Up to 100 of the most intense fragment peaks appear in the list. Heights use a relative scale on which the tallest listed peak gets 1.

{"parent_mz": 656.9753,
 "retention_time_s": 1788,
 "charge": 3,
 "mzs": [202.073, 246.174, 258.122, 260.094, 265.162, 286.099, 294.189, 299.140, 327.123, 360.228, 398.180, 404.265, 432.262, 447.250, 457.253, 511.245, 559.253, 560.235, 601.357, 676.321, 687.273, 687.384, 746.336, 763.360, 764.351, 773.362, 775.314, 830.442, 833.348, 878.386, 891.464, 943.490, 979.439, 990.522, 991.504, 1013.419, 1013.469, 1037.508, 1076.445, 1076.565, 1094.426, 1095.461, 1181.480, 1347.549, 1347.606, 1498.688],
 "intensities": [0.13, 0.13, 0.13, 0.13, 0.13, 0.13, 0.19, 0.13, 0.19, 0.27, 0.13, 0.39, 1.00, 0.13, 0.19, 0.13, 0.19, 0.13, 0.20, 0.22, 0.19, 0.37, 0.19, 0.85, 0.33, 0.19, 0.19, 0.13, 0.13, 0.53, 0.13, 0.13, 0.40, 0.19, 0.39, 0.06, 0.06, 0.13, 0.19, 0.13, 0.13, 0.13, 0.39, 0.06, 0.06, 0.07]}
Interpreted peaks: 360.228 (y(4)), 447.250 (y(5)), 676.321 (y(7)), 763.360 (y(8)), 878.386 (y(9)), 979.439 (y(10)), 1181.480 (y(12)), 432.262 (b(4)), 265.162 (b(5)++), 687.384 (b(7)), 746.336 (y(8)-NH3), 1076.445 (y(11)-H2O), 404.265 (a(4))
Shortlist:
  KGFVPASTSDTDSDNSGGVK | 99%
Modified residues: none
Calculated mass: 1967.9072 Da
Precursor mass error: -1.6 ppm
Bond coverage: 10 of 19
Measured neutral mass: 1967.904 Da
Residues whose order the peaks leave open: K1-V4, A6-S7, S9-D10, D14-N15, G17-K20

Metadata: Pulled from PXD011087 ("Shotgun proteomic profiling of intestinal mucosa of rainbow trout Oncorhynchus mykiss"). Organism(s): Oncorhynchus mykiss. Posterior intestinal mucosa scraped, pooled from 3 fish, lysed in urea/thiourea/CHAPS buffer, FASP digestion with trypsin/Lys-C, iRT peptides spiked; microflow C18 LC on TripleTOF 5600+, information-dependent acquisition (Top-40) for library, SWATH for quantification. Recorded for this sample: material: posterior intestinal mucosa; treatment: Yersinia ruckeri biotype 1 (CSF007-82) bath exposure; time: 3 days post exposure; extract: FASP tryptic digest. Digestion of the proteins employed trypsin. Note that the instrument was TripleTOF 5600.